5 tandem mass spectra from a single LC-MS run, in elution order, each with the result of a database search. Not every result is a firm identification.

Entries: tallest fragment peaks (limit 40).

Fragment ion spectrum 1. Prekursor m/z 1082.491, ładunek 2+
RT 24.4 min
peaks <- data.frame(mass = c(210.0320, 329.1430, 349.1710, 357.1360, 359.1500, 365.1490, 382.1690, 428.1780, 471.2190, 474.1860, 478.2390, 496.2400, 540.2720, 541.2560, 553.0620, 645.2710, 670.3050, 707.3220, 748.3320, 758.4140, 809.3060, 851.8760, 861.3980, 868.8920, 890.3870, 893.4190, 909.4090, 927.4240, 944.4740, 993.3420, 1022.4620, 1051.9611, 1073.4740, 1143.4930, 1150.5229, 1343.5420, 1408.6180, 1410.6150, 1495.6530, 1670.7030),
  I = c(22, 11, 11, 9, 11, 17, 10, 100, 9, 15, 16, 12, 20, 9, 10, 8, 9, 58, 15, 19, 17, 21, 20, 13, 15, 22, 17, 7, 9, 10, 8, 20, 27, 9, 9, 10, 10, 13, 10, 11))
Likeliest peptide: [+27.9949]-VDNALQSGNSQESVTEQDSK
P(correct): 0.90
PTMs: formylation on the N-terminus
Formula: C85H138N26O40
Explained intensity: 54%
Bonds covered: 11 of 19
Residues whose order the peaks leave open: V1-N3, G8-N9, S13-V14, T15-Q17, D18-K20
Assigned peaks:
| m/z | ion |
|---|---|
| 329.1430 | a3 |
| 349.1710 | y3 |
| 357.1360 | b3 |
| 428.1780 | b4 |
| 474.1860 | int. TEQD |
| 541.2560 | b5 |
| 707.3220 | y6 |
| 748.3320 | y14^2 |
| 868.8920 | y16^2 |
| 893.4190 | y8 |
| 909.4090 | b9-H2O |
| 927.4240 | b9 |
| 1022.4620 | y9 |
| 1073.4740 | prec-H2O^2 |
| 1150.5229 | y10 |
| 1408.6180 | y13 |
| 1495.6530 | y14 |
| 1670.7030 | b16-NH3 |

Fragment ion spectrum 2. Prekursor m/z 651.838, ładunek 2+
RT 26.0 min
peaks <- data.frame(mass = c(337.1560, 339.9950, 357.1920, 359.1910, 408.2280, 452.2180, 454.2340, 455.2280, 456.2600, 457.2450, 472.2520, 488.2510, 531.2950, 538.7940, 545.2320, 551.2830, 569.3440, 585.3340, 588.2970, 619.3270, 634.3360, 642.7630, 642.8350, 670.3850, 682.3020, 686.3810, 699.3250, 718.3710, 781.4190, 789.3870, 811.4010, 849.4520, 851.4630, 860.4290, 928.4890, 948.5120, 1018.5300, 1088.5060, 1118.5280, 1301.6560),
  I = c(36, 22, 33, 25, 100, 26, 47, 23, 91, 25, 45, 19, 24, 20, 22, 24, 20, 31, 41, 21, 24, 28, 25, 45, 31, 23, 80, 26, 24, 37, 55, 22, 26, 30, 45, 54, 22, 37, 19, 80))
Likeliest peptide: EPQVYTLPP[+15.9949]SR
P(correct): 0.40
Next best: EPQVYTLP[+15.9949]PSR (0.30)
Assigned peaks, taking the likeliest candidate:
| m/z | ion |
|---|---|
| 337.1560 | b3-H2O |
| 357.1920 | y3-H2O |
| 454.2340 | b4 |
| 455.2280 | y4-NH3 |
| 472.2520 | y4 |
| 488.2510 | int. PQVY |
| 538.7940 | y9^2 |
| 585.3340 | y5 |
| 642.8350 | prec-H2O^2 |
| 686.3810 | y6 |
| 849.4520 | y7 |
| 928.4890 | b8 |
| 948.5120 | y8 |

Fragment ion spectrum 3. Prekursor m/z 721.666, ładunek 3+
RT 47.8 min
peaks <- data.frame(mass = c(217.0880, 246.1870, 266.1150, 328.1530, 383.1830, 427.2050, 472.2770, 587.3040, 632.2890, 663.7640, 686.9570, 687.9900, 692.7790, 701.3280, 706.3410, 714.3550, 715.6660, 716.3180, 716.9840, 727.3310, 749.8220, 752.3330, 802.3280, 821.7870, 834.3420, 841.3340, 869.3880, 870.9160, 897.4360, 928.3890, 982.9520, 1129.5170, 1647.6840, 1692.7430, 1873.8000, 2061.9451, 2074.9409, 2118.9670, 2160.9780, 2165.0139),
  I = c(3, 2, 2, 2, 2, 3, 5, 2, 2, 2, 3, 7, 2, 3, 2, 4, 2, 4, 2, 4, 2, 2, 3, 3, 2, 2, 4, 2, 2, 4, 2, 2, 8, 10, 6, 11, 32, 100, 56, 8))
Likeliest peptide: TPEVTC[+57.0215]VVVDVSHEDPEVK and an aluminium ion in place of three protons (+23.958 Da), position not fixed by the fragments
P(correct): 0.40
Assigned peaks:
| m/z | ion |
|---|---|
| 328.1530 | b3 |
| 427.2050 | y7^2 |
| 472.2770 | y4 |
| 587.3040 | y5 |
| 687.9900 | y18^3 |
| 715.6660 | prec-H2O^3 |
| 982.9520 | y17^2 |
| 2061.9451 | y18 |

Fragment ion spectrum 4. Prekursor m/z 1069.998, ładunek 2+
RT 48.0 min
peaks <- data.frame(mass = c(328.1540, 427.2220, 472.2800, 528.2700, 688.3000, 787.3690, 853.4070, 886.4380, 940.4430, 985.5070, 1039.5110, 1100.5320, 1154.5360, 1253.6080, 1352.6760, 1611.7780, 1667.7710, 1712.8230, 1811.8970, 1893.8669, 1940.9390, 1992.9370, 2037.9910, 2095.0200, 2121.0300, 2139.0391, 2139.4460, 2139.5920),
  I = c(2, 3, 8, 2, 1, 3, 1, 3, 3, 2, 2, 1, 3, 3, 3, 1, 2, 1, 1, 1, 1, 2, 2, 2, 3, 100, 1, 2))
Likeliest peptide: TPEVTC[+57.0215]VVVDVSHEDPEVQ
P(correct): 0.90
PTMs: carbamidomethylation on C6
Formula: C90H143N23O35S
Explained intensity: 14%
Bonds covered: 11 of 18
Specificity: one end was not made by the enzyme
Residues whose order the peaks leave open: T1-E3, V11-D15, P16-E17
Assigned peaks:
| m/z | ion |
|---|---|
| 328.1540 | b3 |
| 427.2220 | b4 |
| 528.2700 | b5 |
| 688.3000 | b6 |
| 787.3690 | b7 |
| 886.4380 | b8 |
| 985.5070 | b9 |
| 1100.5320 | b10 |
| 1667.7710 | b15 |
| 1893.8669 | b17 |
| 1992.9370 | b18 |

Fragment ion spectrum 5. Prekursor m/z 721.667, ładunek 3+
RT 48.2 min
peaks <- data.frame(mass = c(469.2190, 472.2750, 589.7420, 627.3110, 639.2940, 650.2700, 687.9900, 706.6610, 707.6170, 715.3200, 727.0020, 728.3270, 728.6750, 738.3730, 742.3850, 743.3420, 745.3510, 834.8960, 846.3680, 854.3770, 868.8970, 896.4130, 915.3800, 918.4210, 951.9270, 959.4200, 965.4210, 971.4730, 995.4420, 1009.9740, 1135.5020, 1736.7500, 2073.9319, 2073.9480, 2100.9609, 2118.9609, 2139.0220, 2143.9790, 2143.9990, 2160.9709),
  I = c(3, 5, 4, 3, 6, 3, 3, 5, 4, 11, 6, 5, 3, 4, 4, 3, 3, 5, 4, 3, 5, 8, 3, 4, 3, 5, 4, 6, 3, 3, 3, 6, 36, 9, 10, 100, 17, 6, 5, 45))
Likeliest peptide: TPEVTC[+57.0215]VVVDVSHEDPEVK + an aluminium ion in place of three protons (+23.958 Da) (site open)
P(correct): 0.40
Assigned peaks:
| m/z | ion |
|---|---|
| 472.2750 | y4 |
| 589.7420 | y10^2 |
| 639.2940 | y11^2 |
| 687.9900 | y18^3 |
| 846.3680 | b15^2 |
| 868.8970 | y15^2 |
| 918.4210 | y16^2 |
| 959.4200 | b17^2 |
| 1736.7500 | y15 |

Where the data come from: The sample was digested using trypsin. MS instrument: Q Exactive.